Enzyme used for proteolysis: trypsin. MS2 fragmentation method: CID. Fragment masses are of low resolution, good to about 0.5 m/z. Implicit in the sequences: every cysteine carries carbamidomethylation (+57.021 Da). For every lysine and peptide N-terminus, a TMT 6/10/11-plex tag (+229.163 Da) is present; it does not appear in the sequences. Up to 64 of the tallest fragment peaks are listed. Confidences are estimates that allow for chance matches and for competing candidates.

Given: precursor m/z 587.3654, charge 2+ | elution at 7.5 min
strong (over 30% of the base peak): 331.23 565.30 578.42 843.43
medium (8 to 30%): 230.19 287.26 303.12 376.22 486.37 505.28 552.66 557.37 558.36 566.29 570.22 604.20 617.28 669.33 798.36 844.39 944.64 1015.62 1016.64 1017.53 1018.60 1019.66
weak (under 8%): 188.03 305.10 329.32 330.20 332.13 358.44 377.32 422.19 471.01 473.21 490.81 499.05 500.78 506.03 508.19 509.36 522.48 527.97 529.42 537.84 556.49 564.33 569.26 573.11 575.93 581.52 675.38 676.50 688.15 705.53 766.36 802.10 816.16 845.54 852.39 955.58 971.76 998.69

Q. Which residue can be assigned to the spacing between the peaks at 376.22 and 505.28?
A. Gap 129.06: glutamate (E), residue mass 129.04.

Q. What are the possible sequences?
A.
#1 TPAAVEK	almost certain, 98%

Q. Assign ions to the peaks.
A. a(1)+ 303.12, b(1)+ 331.23, y(1)+ 376.22, y(1)+ isotope 377.32, y(6)++ 422.19, y(2)+ 505.28, b(4)+ 570.22, prec-H2O++ 578.42, y(3)+ 604.20, b(5)+ 669.33, y(4)+ 675.38, y(4)+ isotope 676.50, b(6)+ 798.36, y(6)+ 843.43, y(6)+ isotope 844.39

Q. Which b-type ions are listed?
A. b1, b4, b5 and b6.

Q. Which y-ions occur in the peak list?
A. y1, y2, y3, y4 and y6.

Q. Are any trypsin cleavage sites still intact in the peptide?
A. No, none.

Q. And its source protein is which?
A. Protein FAM219B (FAM219B, Q5XKK7), residues 49 to 55.